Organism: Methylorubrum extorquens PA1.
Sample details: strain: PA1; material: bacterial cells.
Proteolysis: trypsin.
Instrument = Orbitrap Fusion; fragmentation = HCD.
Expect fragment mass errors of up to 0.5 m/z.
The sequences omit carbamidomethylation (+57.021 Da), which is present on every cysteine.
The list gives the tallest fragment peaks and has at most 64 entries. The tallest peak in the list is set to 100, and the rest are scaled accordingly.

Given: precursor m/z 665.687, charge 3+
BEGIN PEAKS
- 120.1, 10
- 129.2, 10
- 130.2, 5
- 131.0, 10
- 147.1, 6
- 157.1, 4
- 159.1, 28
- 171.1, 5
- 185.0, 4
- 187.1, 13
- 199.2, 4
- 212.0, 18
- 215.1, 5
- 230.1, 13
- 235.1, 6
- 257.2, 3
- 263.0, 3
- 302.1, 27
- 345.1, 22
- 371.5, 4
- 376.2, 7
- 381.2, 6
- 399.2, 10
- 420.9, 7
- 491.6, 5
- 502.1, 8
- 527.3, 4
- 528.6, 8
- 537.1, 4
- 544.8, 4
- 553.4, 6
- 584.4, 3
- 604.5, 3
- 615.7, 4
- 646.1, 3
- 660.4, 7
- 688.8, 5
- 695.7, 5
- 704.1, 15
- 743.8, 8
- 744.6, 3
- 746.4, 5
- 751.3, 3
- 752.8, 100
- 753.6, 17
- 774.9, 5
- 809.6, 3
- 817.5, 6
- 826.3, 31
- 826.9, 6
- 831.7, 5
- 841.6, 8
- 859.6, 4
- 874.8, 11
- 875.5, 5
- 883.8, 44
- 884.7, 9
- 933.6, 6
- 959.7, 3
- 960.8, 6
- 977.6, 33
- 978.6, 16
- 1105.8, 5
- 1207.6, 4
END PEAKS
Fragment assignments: y1 (147.1), y3 (376.2), y8 (977.6), y9^2 (553.4), y11^2 (660.4), y12^2 (704.1), y13^3 (502.1), y14^2 (826.3), y15^2 (883.8), b1 (131.0), b2 (230.1), b3 (345.1), y2-H2O (257.2), b2-H2O (212.0), y1-H2O or y2-H2O^2 (129.2), b13^2 or y13^2 (752.8), Imm-F (120.1), y8 13C (978.6)
What it could be:
- [+43.0058]-SVDFPSLTKPLFEDTKK | 0.90
Modified residues: carbamylation on the N-terminus
Chemical formula: C91H143N21O29
Share of listed intensity explained: 54%
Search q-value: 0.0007
Protein match: Serine--glyoxylate aminotransferase (KEC54_10185, A0AAX3WMZ9)
Location: 37-53
Taxon: Methylorubrum extorquens